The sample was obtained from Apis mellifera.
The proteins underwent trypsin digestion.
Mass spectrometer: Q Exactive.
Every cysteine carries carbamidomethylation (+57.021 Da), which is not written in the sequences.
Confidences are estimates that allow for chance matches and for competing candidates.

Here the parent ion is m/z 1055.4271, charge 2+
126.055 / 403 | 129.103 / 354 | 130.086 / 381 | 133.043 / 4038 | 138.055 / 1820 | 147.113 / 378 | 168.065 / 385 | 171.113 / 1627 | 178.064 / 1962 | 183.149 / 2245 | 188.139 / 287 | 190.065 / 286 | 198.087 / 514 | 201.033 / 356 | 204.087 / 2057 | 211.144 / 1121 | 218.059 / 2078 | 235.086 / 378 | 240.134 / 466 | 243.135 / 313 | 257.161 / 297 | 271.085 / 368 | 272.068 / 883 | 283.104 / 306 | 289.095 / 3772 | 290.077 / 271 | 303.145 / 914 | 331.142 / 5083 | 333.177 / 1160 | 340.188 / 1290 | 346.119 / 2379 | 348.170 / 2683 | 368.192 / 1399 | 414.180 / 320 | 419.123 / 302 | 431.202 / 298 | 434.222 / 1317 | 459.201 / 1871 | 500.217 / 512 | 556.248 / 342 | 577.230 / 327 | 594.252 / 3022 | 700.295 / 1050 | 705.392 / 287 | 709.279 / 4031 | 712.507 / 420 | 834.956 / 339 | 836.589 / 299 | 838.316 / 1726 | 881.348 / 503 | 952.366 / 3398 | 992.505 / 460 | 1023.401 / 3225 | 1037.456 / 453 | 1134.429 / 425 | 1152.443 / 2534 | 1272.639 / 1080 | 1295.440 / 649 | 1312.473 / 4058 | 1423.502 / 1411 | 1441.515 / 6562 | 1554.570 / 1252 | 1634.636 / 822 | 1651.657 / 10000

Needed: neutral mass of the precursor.
2108.840 Da, the result of (m/z minus 1.00728) times 2.

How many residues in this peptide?
The peptide is 18 residues long.

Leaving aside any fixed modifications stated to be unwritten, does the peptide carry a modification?
No modification to report.

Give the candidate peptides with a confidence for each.
IGCQPIECEANEDCTGEK
Assignment confidence: confident

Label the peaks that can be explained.
129.10 y1-H2O | 130.09 y1-NH3 | 133.04 imm(C(cam)) | 147.11 y1 | 171.11 b2 | 183.15 internal-PI-CO | 190.07 internal-GC-CO | 211.14 internal-PI | 218.06 internal-GC | 243.14 internal-IE | 272.07 internal-EC-H2O | 289.10 internal-CQ | 290.08 internal-EC | 303.15 a3 | 331.14 b3 | 333.18 y3 | 340.19 internal-PIE | 346.12 internal-GCQ | 419.12 internal-ECE | 431.20 a4 | 434.22 y4 | 459.20 b4 | 500.22 internal-PIEC | 556.25 b5 | 577.23 y5-NH3 | 594.25 y5 | 700.30 internal-PIECEA | 709.28 y6 | 838.32 y7 | 881.35 y15-H2O^2+ | 952.37 y8 | 1023.40 y9 | 1134.43 y10-H2O | 1152.44 y10 | 1295.44 y11-NH3 | 1312.47 y11 | 1423.50 y12-H2O | 1441.52 y12 | 1634.64 y14-NH3 | 1651.66 y14

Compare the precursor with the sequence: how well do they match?
Expected m/z 1055.4297; deviation -2.5 ppm.